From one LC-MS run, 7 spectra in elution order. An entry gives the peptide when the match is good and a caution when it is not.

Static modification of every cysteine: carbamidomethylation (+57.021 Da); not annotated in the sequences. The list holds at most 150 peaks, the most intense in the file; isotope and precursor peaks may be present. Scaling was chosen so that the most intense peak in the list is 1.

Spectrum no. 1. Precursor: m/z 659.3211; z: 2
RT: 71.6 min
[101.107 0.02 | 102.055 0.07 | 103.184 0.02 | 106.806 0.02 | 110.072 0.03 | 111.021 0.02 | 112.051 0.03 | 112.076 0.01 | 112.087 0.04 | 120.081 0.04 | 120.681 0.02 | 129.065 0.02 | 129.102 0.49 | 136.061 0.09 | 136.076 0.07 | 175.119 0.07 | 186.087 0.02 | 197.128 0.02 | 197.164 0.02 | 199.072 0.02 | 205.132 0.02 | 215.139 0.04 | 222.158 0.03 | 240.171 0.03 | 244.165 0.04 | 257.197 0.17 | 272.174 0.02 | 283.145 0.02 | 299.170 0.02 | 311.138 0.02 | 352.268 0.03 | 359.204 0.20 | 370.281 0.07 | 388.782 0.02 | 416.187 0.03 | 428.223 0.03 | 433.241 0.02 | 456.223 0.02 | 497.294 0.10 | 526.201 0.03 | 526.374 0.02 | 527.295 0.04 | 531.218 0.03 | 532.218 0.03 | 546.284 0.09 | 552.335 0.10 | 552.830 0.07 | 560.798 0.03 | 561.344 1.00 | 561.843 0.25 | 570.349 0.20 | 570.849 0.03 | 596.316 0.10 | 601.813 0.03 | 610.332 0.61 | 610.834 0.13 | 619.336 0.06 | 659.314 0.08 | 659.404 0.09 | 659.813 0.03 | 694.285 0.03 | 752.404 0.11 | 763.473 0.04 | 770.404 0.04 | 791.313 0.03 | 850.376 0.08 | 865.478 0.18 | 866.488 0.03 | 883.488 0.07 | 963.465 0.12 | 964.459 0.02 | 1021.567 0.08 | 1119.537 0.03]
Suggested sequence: KKLGVS[Phospho]VS[Phospho]PSR, 99%
Mass error: +1.7 ppm
Intensity explained: 32%
Bond coverage: 6 of 10
Protein's organism: Homo sapiens
Peak labels: p-H3PO4^2+ 610.33, y3 359.20, b2 257.20, p-H3PO4^2+ 13C 610.83, y9-H3PO4 963.47, y10-H3PO4^2+ 546.28, y8-H3PO4 850.38, p^2+ 659.31, b3 370.28, y1 175.12, y5-H3PO4 527.30, imm. R-NH3 112.09, y4-H3PO4 428.22, b2-NH3 240.17, b3-H2O 352.27, p^2+ 13C 659.81, y4 526.20, y6-H3PO4 694.29, a1 101.11, b5 526.37

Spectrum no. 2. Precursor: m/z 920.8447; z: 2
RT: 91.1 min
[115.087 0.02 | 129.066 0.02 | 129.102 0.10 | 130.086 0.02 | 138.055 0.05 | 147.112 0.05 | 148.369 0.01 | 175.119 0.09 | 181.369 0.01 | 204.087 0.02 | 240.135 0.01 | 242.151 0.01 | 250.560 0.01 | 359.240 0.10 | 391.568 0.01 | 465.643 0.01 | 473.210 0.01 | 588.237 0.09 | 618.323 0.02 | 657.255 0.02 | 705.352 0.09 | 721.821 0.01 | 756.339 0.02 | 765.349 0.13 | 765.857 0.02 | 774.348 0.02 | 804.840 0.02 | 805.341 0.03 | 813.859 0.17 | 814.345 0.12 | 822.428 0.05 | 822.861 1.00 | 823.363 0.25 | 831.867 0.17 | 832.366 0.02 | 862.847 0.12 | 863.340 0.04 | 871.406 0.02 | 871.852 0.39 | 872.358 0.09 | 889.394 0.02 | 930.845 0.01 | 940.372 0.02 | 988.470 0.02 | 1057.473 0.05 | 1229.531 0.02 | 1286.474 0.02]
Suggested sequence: DSGRGDS[Phospho]VS[Phospho]DSGSDALR, 95%
Mass error: +4.1 ppm
Intensity explained: 29%
Bond coverage: 6 of 16
Protein's organism: Homo sapiens
Peak labels: p-H3PO4^2+ 871.85, y16-H3PO4^2+ 814.35, y3 359.24, p-H3PO4^2+ 13C 872.36, y1 175.12, y7 705.35, b6 588.24, b7-H3PO4 657.26, y10-H3PO4 988.47, y6 618.32, y9-H3PO4 889.39, b5 473.21

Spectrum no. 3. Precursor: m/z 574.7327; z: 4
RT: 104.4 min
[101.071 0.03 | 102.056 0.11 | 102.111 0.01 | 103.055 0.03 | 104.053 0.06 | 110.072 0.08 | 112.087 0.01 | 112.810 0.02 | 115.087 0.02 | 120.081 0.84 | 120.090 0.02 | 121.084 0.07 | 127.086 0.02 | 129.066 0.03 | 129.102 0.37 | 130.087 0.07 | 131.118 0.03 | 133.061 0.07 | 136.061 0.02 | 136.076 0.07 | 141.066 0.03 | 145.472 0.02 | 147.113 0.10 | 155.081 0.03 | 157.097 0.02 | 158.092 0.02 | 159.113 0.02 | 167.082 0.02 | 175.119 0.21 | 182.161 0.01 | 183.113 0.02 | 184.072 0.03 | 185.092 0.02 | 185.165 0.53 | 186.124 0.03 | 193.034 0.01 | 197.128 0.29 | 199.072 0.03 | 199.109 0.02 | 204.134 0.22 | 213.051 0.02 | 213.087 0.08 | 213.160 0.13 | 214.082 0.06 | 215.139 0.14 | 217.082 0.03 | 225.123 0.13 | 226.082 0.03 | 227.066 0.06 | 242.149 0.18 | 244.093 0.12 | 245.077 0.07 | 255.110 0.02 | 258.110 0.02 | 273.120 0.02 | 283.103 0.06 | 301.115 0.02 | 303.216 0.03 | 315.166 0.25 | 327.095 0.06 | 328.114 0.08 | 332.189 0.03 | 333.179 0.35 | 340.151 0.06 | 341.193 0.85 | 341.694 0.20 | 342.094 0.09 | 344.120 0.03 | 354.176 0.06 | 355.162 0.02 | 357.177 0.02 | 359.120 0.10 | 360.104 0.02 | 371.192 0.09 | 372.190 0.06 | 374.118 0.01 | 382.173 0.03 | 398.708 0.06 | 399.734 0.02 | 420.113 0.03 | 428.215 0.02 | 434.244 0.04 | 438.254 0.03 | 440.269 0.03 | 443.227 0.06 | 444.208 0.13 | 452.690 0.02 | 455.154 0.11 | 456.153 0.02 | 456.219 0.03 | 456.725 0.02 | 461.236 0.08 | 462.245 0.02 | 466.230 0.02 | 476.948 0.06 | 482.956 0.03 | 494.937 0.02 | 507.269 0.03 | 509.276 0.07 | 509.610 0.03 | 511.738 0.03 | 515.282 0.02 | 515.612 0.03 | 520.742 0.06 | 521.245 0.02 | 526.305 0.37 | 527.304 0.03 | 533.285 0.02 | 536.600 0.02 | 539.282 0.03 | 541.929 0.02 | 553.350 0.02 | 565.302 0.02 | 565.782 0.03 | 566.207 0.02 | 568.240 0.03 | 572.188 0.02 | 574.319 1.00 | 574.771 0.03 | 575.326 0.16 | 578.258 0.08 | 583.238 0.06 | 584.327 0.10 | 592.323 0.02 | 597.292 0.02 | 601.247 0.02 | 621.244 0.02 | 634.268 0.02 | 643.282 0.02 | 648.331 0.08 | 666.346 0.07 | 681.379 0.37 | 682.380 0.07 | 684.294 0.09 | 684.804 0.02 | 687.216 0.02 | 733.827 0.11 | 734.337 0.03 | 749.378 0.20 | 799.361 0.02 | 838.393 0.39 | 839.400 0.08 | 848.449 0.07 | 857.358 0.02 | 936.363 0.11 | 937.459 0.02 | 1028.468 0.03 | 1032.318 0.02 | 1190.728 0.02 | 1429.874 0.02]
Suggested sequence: ELDQDMVT[Phospho]EDEDDPGSHKR, 99%
Mass error: +0.8 ppm
Intensity explained: 28%
Bond coverage: 10 of 18
Protein's organism: Homo sapiens
Peak labels: y6^2+ 341.19, y6 681.38, y1 175.12, y6^2+ 13C 341.69, a2 215.14, b2-H2O 225.12, a1 102.06, y13-H3PO4^2+ 733.83, DQD internal 359.12, y5 584.33, y12-H3PO4^2+ 684.29, DED-H2O internal 342.09, imm. H 110.07, DDP internal 328.11, y10^2+ 578.26, y6 13C 682.38, b3-H2O 340.15, b5-H2O 583.24, y9^2+ 520.74, imm. M 104.05, y7^2+ 398.71, y9-H2O^2+ 511.74, y3 440.27, y8^2+ 456.22, y6-H2O^2+ 332.19, imm. Q 101.07, y2 303.22, PGSHK internal 507.27, y9^2+ 13C 521.25, y11-NH3^2+ 634.27, b5 601.25, y1-NH3 158.09, LDQ internal 357.18, DED internal 360.10, y8^2+ 13C 456.73, imm. R-NH3 112.09, EDE internal 374.12

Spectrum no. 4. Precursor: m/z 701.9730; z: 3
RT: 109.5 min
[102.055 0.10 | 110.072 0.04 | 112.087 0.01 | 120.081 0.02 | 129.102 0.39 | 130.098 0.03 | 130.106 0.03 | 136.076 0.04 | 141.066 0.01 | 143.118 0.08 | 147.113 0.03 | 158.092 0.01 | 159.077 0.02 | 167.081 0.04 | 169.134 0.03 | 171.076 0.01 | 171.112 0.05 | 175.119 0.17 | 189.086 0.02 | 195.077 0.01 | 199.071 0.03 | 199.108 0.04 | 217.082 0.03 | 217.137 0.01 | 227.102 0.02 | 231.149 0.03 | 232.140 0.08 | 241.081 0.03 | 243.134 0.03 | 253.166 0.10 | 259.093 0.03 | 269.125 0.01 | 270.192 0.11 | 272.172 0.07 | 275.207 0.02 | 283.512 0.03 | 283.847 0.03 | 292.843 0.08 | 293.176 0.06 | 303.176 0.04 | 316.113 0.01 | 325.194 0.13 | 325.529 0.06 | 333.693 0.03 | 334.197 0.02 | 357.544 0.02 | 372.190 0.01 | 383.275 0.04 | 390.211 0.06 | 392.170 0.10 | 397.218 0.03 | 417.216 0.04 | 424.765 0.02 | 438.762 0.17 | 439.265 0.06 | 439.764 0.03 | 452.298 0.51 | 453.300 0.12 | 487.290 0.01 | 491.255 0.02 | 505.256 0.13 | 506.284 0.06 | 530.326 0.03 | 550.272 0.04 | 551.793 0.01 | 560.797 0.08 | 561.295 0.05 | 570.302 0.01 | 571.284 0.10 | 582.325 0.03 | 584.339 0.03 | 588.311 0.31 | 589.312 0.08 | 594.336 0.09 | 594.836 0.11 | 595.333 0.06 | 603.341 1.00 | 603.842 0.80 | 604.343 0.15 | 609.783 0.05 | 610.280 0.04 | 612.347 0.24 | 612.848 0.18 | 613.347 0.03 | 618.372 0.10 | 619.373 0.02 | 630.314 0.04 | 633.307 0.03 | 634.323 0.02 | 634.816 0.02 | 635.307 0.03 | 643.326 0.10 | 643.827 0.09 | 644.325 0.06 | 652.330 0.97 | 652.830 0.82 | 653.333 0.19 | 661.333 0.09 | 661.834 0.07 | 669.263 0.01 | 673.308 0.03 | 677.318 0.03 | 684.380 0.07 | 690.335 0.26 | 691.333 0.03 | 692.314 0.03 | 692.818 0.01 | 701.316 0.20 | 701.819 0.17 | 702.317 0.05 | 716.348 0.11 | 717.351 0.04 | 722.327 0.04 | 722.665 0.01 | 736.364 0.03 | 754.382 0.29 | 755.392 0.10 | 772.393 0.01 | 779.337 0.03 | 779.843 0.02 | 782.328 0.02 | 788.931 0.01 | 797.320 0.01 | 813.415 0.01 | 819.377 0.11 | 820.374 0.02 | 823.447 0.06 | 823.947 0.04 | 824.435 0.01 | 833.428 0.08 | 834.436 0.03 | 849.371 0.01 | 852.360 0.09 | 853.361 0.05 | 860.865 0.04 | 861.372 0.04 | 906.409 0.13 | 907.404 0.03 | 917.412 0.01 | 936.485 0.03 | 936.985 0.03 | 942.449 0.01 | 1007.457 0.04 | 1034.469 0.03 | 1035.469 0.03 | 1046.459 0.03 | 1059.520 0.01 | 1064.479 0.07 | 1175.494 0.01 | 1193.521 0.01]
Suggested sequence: S[Phospho]SKSAGALEEGTSEGQLCGR, 45%; else SSKS[Phospho]AGALEEGTSEGQLCGR, 35%; else SS[Phospho]KSAGALEEGTSEGQLCGR, 15%
Protein's organism: Homo sapiens
Peak labels, assuming the first: y6 690.34, y1 175.12, y8 906.41, y4 505.26, y7 819.38, y3 392.17, imm. E 102.06, b7-H3PO4 571.28, y2 232.14, y10 1064.48, y9 1007.46, y6 13C 691.33, y6-NH3 673.31, y8 13C 907.40, y10-H2O 1046.46, y7 13C 820.37, y1-NH3 158.09, y11 1193.52, b7 669.26, b4-H3PO4 372.19, imm. R-NH3 112.09, b9-H3PO4 813.42, b10-H3PO4 942.45

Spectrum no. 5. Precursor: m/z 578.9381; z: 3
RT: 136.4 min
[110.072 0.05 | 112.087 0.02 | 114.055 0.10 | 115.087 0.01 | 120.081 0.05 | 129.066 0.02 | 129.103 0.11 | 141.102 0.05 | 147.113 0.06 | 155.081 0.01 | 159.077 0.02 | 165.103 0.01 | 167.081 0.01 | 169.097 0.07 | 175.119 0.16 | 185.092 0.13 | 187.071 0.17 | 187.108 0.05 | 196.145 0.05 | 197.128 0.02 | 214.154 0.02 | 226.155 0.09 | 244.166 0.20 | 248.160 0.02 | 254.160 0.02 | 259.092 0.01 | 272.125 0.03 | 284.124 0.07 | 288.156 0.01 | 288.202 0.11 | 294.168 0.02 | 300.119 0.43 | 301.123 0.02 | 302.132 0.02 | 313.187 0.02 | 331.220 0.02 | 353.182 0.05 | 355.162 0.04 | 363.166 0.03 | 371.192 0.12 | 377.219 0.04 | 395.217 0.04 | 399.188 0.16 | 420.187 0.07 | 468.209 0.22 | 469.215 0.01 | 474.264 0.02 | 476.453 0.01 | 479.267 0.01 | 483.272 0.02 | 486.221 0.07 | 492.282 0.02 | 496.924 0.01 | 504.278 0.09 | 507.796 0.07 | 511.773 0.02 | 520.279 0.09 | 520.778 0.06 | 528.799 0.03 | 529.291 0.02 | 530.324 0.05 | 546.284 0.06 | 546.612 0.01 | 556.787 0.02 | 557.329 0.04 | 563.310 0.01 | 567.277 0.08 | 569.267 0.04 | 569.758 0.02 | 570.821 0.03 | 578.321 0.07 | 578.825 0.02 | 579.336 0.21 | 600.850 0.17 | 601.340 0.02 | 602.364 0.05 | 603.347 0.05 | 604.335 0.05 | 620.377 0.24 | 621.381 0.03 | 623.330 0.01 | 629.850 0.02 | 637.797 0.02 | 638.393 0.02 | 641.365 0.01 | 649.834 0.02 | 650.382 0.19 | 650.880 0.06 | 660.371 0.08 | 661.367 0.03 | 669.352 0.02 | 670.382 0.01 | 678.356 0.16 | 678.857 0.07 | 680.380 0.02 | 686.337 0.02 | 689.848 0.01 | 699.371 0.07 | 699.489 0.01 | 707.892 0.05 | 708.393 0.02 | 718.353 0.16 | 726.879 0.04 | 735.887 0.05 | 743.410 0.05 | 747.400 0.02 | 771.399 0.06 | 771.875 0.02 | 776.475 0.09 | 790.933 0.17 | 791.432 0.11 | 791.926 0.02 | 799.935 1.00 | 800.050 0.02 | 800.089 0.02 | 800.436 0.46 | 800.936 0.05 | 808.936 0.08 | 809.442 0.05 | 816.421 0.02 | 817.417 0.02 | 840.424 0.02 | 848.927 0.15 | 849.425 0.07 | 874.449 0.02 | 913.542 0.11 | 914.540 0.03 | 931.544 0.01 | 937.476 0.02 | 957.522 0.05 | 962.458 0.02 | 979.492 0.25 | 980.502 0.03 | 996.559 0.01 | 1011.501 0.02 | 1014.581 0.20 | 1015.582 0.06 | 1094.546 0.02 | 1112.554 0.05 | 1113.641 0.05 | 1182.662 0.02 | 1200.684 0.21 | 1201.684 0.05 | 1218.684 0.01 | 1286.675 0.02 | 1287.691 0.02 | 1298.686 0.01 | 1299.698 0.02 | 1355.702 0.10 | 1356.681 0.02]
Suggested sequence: AADVS[Phospho]VTHRPPLS[Phospho]PK, 98%
Mass error: +1.2 ppm
Intensity explained: 18%
Bond coverage: 6 of 14
Protein's organism: Homo sapiens
Peak labels: y6-H3PO4 620.38, y9-H3PO4 1014.58, y2 244.17, y6 718.35, y8-H3PO4 913.54, y1-H2O 129.10, y7-H3PO4 776.48, y2-H2O 226.16, y9-H3PO4^2+ 507.80, y9-H3PO4 13C 1015.58, p-H3PO4^3+ 546.28, y1 147.11, y10-H3PO4 1113.64, y9 1112.55, imm. H 110.07, y10-H3PO4^2+ 557.33, y6-H3PO4 13C 621.38, y8-H3PO4 13C 914.54, y8 1011.50, imm. R-NH3 112.09, y3-H3PO4 313.19, y9-H2O 1094.55, y7 874.45, y9^2+ 556.79, a2 115.09

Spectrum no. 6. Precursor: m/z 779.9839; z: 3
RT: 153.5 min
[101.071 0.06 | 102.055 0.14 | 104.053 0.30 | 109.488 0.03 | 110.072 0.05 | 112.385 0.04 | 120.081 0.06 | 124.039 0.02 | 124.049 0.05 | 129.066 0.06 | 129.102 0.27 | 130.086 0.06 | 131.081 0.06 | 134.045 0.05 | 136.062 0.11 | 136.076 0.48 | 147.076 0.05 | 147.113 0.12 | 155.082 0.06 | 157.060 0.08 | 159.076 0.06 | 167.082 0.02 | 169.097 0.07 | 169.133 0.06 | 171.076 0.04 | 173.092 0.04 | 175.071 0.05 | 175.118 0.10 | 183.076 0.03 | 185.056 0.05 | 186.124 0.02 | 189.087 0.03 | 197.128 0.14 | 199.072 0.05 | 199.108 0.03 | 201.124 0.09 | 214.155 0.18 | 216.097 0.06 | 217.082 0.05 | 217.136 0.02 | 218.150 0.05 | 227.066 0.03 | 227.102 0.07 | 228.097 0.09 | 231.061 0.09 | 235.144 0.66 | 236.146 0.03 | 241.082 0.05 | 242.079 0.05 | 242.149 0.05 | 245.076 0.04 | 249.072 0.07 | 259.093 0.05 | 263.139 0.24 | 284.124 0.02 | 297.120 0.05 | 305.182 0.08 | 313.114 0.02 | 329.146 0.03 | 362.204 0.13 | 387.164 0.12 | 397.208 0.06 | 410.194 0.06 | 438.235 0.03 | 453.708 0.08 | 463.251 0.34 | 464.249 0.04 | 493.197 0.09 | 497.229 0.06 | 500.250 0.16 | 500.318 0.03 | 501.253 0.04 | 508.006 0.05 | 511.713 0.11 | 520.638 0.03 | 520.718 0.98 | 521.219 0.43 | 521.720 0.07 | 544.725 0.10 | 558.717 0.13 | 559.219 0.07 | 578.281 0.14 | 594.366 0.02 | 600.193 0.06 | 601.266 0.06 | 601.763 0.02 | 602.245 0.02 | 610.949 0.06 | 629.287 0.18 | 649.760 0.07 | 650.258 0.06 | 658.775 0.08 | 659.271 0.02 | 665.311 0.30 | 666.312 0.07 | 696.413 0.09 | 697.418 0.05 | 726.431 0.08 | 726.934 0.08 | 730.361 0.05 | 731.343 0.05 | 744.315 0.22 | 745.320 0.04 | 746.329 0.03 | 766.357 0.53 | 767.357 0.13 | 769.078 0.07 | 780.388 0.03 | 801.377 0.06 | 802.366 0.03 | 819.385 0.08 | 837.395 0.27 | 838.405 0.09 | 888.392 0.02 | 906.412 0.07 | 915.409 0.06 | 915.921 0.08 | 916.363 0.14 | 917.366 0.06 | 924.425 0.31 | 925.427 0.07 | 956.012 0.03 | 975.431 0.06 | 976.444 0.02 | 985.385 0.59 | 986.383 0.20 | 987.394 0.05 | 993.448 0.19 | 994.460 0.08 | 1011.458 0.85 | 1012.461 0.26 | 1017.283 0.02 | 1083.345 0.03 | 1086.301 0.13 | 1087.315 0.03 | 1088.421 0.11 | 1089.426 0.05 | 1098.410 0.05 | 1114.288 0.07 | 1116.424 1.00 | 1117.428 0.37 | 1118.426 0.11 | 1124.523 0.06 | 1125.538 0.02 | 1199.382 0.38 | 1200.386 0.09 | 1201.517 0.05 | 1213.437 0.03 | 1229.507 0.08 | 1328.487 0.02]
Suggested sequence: RDDIEDGDS[Phospho]MISSATSDTGSAK, 99%
Mass error: -0.7 ppm
Intensity explained: 56%
Bond coverage: 16 of 21
Protein's organism: Homo sapiens
Peak labels: b10-H3PO4 1116.42, y11 1011.46, b9-H3PO4 985.39, y8 766.36, b10-H3PO4 13C 1117.43, y5 463.25, y10 924.43, imm. M 104.05, y7 665.31, y1-H2O 129.10, y9 837.40, y11 13C 1012.46, b6 744.32, b9-H3PO4 13C 986.38, y11-H2O 993.45, b5 629.29, b4 500.25, b8 916.36, imm. E 102.06, y6 578.28, y4 362.20, b10-H3PO4^2+ 558.72, y8 13C 767.36, b3 387.16, y1 147.11, b10-H3PO4 13C2 1118.43, DD internal 231.06, y2-NH3 201.12, y9 13C 838.41, b9-H3PO4^2+ 493.20, y9-H2O 819.39, y10-H2O^2+ 453.71, y3 305.18, y11-H2O 13C 994.46, b12-H3PO4^2+ 658.78, b11-H3PO4 1229.51, SS-H2O internal 157.06, y7 13C 666.31, y10-H2O 906.41, y10 13C 925.43, b10-H3PO4^2+ 13C 559.22, GSA internal 216.10, y1-NH3 130.09, SA-CO internal 131.08, y11-H2O^2+ 497.23, SA internal 159.08, b8 13C 917.37, y9-H2O^2+ 410.19, b9-H3PO4 13C2 987.39, y2 218.15, SS-CO internal 147.08, SS internal 175.07, DT internal 217.08, DT-H2O internal 199.07, b6 13C 745.32, ED internal 245.08, y4-NH3^2+ 173.09, TS-H2O internal 171.08, b4 13C 501.25, b6 13C2 746.33, ED-H2O internal 227.07, TS internal 189.09, b12-H3PO4^2+ 13C 659.27

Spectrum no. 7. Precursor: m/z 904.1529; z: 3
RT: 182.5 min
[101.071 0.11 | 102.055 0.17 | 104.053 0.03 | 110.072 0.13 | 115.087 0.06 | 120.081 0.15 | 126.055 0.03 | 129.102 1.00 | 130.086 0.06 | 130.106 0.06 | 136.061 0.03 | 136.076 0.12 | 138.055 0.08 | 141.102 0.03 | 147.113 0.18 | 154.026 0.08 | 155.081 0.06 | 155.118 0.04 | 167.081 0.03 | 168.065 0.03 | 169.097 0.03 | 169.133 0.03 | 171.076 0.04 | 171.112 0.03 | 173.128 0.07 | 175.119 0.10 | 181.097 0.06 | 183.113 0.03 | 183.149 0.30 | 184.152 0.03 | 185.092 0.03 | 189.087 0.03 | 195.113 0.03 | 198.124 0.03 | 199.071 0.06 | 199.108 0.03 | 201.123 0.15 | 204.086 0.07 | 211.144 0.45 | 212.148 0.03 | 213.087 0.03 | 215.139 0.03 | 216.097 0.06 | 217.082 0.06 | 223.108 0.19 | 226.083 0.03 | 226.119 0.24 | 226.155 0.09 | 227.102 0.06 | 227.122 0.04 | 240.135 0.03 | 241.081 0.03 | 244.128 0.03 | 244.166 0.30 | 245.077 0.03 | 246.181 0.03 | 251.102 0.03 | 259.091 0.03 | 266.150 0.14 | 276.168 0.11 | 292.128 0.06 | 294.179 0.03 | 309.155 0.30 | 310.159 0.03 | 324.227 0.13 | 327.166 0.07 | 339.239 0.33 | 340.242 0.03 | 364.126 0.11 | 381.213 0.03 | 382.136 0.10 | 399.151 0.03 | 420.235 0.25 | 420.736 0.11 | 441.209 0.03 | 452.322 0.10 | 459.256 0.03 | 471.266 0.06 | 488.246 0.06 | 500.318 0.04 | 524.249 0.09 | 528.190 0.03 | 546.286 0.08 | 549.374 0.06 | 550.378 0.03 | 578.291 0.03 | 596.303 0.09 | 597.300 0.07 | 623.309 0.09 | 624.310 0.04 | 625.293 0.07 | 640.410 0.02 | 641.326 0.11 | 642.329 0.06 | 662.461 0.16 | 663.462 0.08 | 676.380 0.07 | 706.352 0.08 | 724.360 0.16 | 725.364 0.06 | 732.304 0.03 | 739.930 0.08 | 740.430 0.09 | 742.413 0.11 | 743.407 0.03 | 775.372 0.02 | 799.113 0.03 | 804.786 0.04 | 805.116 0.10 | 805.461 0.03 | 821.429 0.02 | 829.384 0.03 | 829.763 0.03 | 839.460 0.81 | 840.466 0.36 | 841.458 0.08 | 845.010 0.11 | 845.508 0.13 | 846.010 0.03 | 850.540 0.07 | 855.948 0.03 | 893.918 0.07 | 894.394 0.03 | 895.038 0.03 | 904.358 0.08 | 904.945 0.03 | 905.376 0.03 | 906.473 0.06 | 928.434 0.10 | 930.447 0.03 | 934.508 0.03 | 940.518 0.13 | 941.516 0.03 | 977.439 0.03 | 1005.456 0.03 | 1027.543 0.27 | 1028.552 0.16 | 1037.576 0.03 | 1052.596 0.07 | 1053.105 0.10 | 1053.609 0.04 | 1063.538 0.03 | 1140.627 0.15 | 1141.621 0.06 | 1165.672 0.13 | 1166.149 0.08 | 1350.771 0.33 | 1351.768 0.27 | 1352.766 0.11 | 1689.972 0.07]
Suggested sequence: IST[Phospho]PQTNTVPIKPLISTPPVSSQPK, 95%; else IS[Phospho]TPQTNTVPIKPLISTPPVSSQPK, 5%
Mass error: +0.5 ppm
Intensity explained: 58%
Bond coverage: 15 of 24
Protein's organism: Homo sapiens
Peak labels, assuming the first: y1-H2O 129.10, y8 839.46, y8 13C 840.47, PIK internal 339.24, y13 1350.77, PQT-H2O internal 309.16, y2 244.17, y13 13C 1351.77, y10 1027.54, y8^2+ 420.24, y1 147.11, y10 13C 1028.55, PIKPLI internal 662.46, b7-H3PO4 724.36, y11 1140.63, b2 201.12, y16^2+ 13C 845.51, y9 940.52, PLI internal 324.23, PQTNTV internal 641.33, y13 13C2 1352.77, imm. Q 101.07, b3-H2O 364.13, y16^2+ 845.01, y7 742.41, y8^2+ 13C 420.74, y20^2+ 13C 1053.11, b3 382.14, IKPL internal 452.32, PPVSSQ internal 596.30, y2-H2O 226.16, y14^2+ 13C 740.43, y5 546.29, PIKPLI internal 13C 663.46, y14^2+ 739.93, PQT internal 327.17, a2 173.13, y20^2+ 1052.60, y1-NH3 130.09, b7-H3PO4 13C 725.36, y11 13C 1141.62, PIKPL internal 549.37, PQTNTV internal 13C 642.33, y1-H2O 13C 130.11, y20^2+ 13C2 1053.61, PIK internal 13C 340.24, b4-H3PO4 381.21, PQTN internal 441.21, b2-H2O 183.11, y9 13C 941.52, y16^2+ 13C2 846.01, PQT-H2O internal 13C 310.16, y4 459.26, PIKPL internal 13C 550.38, PPV internal 294.18

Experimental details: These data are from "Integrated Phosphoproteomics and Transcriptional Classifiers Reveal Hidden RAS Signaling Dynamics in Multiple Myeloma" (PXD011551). Origin (species): Homo sapiens. Recorded for this sample: health: multiple myeloma; strain: AMO-1; extract: phosphopeptide enrichment (Fe3+-IMAC). Protease for the digest: trypsin. Spectra were recorded on Q Exactive Plus using HCD fragmentation.